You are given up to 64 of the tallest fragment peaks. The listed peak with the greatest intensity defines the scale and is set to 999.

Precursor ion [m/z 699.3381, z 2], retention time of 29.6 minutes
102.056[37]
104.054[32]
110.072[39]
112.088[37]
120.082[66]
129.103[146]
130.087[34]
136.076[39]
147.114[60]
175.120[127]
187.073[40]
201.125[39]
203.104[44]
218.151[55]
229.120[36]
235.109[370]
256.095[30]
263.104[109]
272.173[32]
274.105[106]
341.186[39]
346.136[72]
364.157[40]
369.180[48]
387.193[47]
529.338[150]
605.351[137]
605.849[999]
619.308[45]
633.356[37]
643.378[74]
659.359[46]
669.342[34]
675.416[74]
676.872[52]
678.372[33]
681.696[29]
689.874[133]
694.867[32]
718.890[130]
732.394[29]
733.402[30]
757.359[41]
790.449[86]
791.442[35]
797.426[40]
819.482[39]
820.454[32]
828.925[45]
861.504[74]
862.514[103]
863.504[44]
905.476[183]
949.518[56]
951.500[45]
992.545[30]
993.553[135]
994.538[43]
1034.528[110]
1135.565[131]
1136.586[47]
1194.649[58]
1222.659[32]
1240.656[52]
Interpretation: DFTEDFNPTLAK
Posterior probability: 99%
Chemical formula: C63H92N14O22 | Theoretical neutral mass: 1396.6511 Da | Error: +7.6 ppm | Share of listed intensity explained: 32% | Bond coverage: 8 of 11 | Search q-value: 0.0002 | Measured neutral mass: 1396.662 Da | Residues whose order the peaks leave open: D1-F2, P8-L10
Peak assignments: 102.06 -> E immonium | 120.08 -> F immonium | 129.10 -> y1-H2O | 130.09 -> y1-NH3 | 147.11 -> y1 | 201.13 -> y2-NH3 | 218.15 -> y2 | 235.11 -> a2 | 263.10 -> b2 | 364.16 -> b3 | 529.34 -> y5 | 643.38 -> y6 | 790.45 -> y7 | 905.48 -> y8 | 1034.53 -> y9 | 1135.57 -> y10

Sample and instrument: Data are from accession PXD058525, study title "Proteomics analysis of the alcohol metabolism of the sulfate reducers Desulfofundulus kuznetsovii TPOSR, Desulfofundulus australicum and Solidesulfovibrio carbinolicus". Recorded for this sample: material: cells; genotype: wild type; treatment: electron donor: ethanol; dose: 20 mM; medium: sulfate basal medium with cobalt and vitamin B12; time: mid-exponential phase. The digest was prepared with trypsin. Fragmentation was carried out by HCD, with Orbitrap Exploris 480 as the instrument.